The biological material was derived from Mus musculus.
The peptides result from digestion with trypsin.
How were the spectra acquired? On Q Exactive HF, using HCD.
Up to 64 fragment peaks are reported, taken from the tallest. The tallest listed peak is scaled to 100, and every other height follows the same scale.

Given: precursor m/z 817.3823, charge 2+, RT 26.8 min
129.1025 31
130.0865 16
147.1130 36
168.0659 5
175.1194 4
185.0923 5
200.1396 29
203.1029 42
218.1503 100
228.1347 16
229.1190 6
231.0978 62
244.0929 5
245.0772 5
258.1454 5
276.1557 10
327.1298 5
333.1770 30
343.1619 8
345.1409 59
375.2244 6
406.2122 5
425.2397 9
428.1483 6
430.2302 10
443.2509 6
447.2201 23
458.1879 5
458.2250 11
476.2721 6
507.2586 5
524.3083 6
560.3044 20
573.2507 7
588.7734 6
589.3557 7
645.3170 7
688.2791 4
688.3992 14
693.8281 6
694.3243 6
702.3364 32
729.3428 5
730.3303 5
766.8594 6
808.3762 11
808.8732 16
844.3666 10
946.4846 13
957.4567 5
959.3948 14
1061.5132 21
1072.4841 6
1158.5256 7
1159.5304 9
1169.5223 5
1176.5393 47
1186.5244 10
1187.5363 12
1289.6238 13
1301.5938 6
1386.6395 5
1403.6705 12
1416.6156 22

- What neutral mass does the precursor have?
  Subtract 1.00728 from the m/z and multiply the result by 2: 1632.750 Da.

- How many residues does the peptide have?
  A total of 14 residues.

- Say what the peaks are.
  y1-H2O = 129.1025 | y1-NH3 = 130.0865 | y1 = 147.1130 | y2-H2O = 200.1396 | a2 = 203.1029 | y2 = 218.1503 | internal NL = 228.1347 | internal LD = 229.1190 | b2 = 231.0978 | internal EN = 244.0929 | internal DE = 245.0772 | internal EK = 258.1454 | b3-H2O = 327.1298 | y3 = 333.1770 | internal NLD = 343.1619 | b3 = 345.1409 | a4 = 430.2302 | y4 = 447.2201 | internal NLDD = 458.1879 | b4 = 458.2250 | y5 = 560.3044 | b5 = 573.2507 | y10²⁺ = 588.7734 | y11²⁺ = 645.3170 | b6 = 688.2791 | y6 = 688.3992 | y12-NH3²⁺ = 693.8281 | y12-NH3²⁺ M+1 = 694.3243 | y12²⁺ = 702.3364 | y13²⁺ = 766.8594 | precursor-H2O²⁺ = 808.3762 | precursor-NH3²⁺ = 808.8732 | y8 = 946.4846 | y9 = 1061.5132 | y10-H2O = 1158.5256 | y10-H2O M+1 = 1159.5304 | y10 = 1176.5393 | b10 = 1187.5363 | y11 = 1289.6238 | b11 = 1301.5938 | y12-NH3 = 1386.6395 | y12 = 1403.6705 | b12 = 1416.6156

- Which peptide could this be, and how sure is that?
  TENLDDEEKLNN(deam)AK [near certain, 99%]

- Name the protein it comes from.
  Plastin-2 (Lcp1, Q61233), residues 571 to 584.

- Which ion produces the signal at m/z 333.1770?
  That peak, m/z 333.1770, is y3: the last 3 residues (NAK), charge 1+.

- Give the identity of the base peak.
  Ion y2 is the peak at m/z 218.1503: the last 2 residues (AK), charge 1+.

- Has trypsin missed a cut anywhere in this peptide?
  Total missed: 1 (after K9).